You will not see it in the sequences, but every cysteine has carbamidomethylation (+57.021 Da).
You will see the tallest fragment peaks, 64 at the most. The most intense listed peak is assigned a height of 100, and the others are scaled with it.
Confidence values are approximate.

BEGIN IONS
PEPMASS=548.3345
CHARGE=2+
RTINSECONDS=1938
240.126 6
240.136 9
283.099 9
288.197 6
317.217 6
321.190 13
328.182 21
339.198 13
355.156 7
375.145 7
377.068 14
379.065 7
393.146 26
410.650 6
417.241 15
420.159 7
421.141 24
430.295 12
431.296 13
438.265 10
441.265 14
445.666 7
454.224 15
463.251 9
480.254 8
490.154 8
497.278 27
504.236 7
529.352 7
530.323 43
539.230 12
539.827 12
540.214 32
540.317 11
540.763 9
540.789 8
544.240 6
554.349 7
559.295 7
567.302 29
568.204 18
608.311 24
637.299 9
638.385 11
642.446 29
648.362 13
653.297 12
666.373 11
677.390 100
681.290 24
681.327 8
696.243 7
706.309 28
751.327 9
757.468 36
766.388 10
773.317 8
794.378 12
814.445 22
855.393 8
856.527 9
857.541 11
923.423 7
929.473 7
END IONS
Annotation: 757.47 -> y7 | 642.45 -> y6 | 567.30 -> b5 | 454.22 -> b4 | 321.19 -> b3-H2O | 648.36 -> b6-H2O | 339.20 -> b3 | 539.83 -> prec-NH3++ | 430.30 -> y4 | 666.37 -> b6 | 438.27 -> b8-NH3++ | 317.22 -> y3
Shortlist: {"[-18.0106]-EKVDLVLLGK": "likely, 70%"}

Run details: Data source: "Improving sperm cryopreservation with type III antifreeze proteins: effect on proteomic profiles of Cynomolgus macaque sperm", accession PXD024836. Recorded for this sample: organism: Macaca fascicularis; material: sperm. Peptides were generated by digestion with trypsin. The mass spectrometer used for acquisition was timsTOF Pro.